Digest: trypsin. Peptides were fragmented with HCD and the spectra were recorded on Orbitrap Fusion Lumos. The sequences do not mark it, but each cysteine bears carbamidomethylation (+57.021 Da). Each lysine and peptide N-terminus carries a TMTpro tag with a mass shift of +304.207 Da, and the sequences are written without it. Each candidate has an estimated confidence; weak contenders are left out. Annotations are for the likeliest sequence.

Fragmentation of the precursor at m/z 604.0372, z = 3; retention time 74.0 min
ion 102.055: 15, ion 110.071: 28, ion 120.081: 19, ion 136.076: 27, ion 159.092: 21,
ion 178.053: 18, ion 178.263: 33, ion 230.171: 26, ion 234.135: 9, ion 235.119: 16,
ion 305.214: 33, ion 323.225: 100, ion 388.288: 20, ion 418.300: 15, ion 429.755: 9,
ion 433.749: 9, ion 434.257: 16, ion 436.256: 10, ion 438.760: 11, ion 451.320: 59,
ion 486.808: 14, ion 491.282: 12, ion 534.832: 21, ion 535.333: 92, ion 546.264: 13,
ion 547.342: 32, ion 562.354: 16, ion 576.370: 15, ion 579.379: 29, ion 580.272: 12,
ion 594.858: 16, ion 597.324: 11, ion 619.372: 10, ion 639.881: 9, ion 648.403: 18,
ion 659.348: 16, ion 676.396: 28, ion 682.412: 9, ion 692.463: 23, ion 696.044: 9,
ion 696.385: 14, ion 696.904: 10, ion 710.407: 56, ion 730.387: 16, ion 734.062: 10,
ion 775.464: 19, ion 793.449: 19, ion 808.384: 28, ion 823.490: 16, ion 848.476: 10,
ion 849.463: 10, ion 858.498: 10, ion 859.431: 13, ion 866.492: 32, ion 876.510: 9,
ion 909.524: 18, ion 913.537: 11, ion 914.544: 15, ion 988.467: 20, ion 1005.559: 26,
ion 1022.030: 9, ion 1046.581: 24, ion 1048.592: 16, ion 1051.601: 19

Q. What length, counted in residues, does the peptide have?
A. It has 11 residues.

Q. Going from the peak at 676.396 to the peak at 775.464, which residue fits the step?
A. Measured gap 99.068 versus residue mass 99.068: a match to valine (V).

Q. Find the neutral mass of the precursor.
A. 1809.090 Da, obtained as 3 × (m/z − 1.00728).

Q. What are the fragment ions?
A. immonium E at 102.055, intact tag at 305.214, b1+ at 418.300, y1+ at 451.320, y2-NH3+ at 562.354, y2+ at 579.379, b3+ at 619.372, a4+ at 648.403, b4+ at 676.396, y3+ at 692.463, y10++ at 696.904, b5+ at 775.464, b6-H2O+ at 858.498, b6+ at 876.510, b7+ at 1005.559

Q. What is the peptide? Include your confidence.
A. LSNGVTEILQK [99%]
Probably mixed in: ELYIEEALQNER (3+), giving y4+ at 546.264, b2+ at 547.342, y5+ at 659.348, b3+ at 710.407, y6+ at 730.387, b4+ at 823.490, y7+ at 859.431, y8+ at 988.467